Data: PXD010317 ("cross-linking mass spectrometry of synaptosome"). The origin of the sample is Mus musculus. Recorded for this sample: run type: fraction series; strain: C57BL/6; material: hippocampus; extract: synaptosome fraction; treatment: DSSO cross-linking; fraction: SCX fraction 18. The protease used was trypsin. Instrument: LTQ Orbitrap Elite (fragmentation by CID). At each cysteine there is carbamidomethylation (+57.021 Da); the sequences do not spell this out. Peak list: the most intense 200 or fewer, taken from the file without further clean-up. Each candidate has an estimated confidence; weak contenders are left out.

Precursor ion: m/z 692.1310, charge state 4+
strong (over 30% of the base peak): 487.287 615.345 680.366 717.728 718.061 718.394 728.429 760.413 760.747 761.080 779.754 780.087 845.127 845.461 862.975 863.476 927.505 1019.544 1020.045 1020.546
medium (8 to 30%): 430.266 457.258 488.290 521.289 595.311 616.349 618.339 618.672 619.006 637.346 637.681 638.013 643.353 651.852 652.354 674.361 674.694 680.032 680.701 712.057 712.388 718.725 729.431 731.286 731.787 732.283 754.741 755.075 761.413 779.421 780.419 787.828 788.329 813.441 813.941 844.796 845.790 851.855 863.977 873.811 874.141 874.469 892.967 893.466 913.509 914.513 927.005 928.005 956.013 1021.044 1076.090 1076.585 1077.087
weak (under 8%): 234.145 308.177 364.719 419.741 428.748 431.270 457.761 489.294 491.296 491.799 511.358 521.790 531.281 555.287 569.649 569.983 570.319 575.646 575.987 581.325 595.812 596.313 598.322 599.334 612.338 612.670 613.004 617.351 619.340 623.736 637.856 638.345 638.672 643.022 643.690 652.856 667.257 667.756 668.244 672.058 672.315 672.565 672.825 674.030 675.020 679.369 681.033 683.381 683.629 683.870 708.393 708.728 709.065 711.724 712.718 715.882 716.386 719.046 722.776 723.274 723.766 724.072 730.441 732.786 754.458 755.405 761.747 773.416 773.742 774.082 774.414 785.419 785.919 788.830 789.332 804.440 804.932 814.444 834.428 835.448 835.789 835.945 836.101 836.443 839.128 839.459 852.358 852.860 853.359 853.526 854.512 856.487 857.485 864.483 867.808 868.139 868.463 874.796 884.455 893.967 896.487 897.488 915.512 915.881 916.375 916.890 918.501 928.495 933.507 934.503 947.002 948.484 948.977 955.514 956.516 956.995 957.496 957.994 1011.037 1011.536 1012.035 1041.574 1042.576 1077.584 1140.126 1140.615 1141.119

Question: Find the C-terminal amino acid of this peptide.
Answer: Lysine, written K.

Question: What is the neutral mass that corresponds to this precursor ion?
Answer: A neutral mass of 2764.495 Da follows from (m/z − 1.00728) × 4.

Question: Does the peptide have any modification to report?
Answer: Negative.

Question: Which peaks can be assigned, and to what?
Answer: 234.145 y2, 308.177 y6^2, 364.719 y7^2, 419.741 y8-H2O^2, 428.748 y8^2, 430.266 y4, 431.270 y4+i, 457.258 y9^2, 457.761 y9^2+i, 487.287 y5, 488.290 y5+i, 489.294 y5+2i, 491.296 b9^2, 491.799 b9^2+i, 511.358 b5, 521.289 y10^2, 521.790 y10^2+i, 598.322 y6-NH3, 612.338 y12-H2O^2, 615.345 y6, 616.349 y6+i, 617.351 y6+2i, 618.339 b17^3, 618.672 b17^3+i, 619.006 b17^3+2i, 619.340 b17^3+3i, 637.346 b18^3, 637.681 b18^3+i, 638.013 b18^3+2i, 638.345 b18^3+3i, 680.032 b19^3, 680.366 b19^3+i, 680.701 b19^3+2i, 681.033 b19^3+3i, 717.728 b20^3, 718.061 b20^3+i, 718.394 b20^3+2i, 718.725 b20^3+3i, 728.429 y7, 729.431 y7+i, 730.441 y7+2i, 754.458 b7, 760.413 b21^3, 760.747 b21^3+i, 761.080 b21^3+2i, 761.413 b21^3+3i, 779.421 b22^3, 779.754 b22^3+i, 780.087 b22^3+2i, 780.419 b22^3+3i, 785.419 y15^2, 785.919 y15^2+i, 804.440 b15-H2O^2, 804.932 b15-NH3^2, 813.441 b15^2, 813.941 b15^2+i, 814.444 b15^2+2i, 844.796 b24^3, 845.127 b24^3+i, 845.461 b24^3+2i, 845.790 b24^3+3i, 853.526 b8, 856.487 y8, 857.485 y8+i, 862.975 b16^2, 863.476 b16^2+i, 863.977 b16^2+2i, 864.483 b16^2+3i, 873.811 b25^3, 874.141 b25^3+i, 874.469 b25^3+2i, 874.796 b25^3+3i, 884.455 y17-NH3^2, 892.967 y17^2, 893.466 y17^2+i, 893.967 y17^2+2i, 896.487 y9-NH3, 897.488 y9-NH3+i, 913.509 y9, 914.513 y9+i, 915.512 y9+2i, 927.005 b17^2, 927.505 b17^2+i, 928.005 b17^2+2i, 947.002 b18-NH3^2, 948.484 y18-NH3^2, 955.514 b18^2, 956.013 b18^2+i, 956.516 b18^2+2i, 956.995 y18^2, 957.496 y18^2+i, 957.994 y18^2+2i, 1011.037 b19-NH3^2, 1011.536 b19-NH3^2+i, 1012.035 b19-NH3^2+2i, 1019.544 b19^2, 1020.045 b19^2+i, 1020.546 b19^2+2i, 1021.044 b19^2+3i, 1041.574 y10, 1042.576 y10+i, 1076.090 b20^2, 1076.585 b20^2+i, 1077.087 b20^2+2i, 1077.584 b20^2+3i, 1140.126 b21^2

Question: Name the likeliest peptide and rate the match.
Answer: KLGLVGWVQNTDRGTVQGQLQGPVSK
Probability correct: 99%
Close rivals: none found

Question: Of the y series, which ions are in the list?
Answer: y2, y4, y5, y6, y7, y8, y9, y10, y15, y17 and y18.

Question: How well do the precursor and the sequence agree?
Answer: Calc. m/z 692.1319, error -1.3 ppm.